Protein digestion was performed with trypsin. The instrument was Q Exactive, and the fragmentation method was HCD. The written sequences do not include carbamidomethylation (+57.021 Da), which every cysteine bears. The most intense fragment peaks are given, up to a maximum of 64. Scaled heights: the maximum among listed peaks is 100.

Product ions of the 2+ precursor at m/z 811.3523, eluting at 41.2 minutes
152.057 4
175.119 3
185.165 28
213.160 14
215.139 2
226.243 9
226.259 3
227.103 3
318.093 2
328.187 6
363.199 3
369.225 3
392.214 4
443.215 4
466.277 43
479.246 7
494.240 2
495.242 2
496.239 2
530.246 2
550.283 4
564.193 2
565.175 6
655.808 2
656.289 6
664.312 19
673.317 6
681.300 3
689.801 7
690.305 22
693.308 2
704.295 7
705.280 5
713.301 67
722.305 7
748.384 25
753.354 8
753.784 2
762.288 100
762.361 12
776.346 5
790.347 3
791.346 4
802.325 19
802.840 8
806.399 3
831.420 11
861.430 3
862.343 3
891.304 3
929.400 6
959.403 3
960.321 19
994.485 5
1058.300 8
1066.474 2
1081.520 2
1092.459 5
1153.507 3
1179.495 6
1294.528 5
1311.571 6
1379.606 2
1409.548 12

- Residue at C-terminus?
  K, lysine.

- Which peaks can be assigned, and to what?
  y4 (392.214), y5 (479.246), y6 (550.283), y8 (748.384), y9 (929.400), y10 (1092.459), y11 (1179.495), y12 (1294.528), y13 (1409.548), y13^2 (705.280), b2 (213.160), b3 (328.187), b4 (443.215), b5 (530.246), b6 (693.308), y9-H3PO4 (831.420), y10-H3PO4 (994.485), y11-H3PO4 (1081.520), y13-H3PO4 (1311.571), y13-H3PO4^2 (656.289), b7-H3PO4 (776.346), a2 (185.165), parent-H3PO4^2 (762.361), parent-NH3^2 (802.840), internal-DDS (318.093)

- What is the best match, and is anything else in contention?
  LVDDSYT(+79.97)PTASSSAK
Reliability: very strong, 99%

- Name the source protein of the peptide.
  Protein transport protein SEC16A homolog (MAG5, Q9FGK9), residues 21 to 35; the same sequence is also encoded elsewhere (other genes: 4).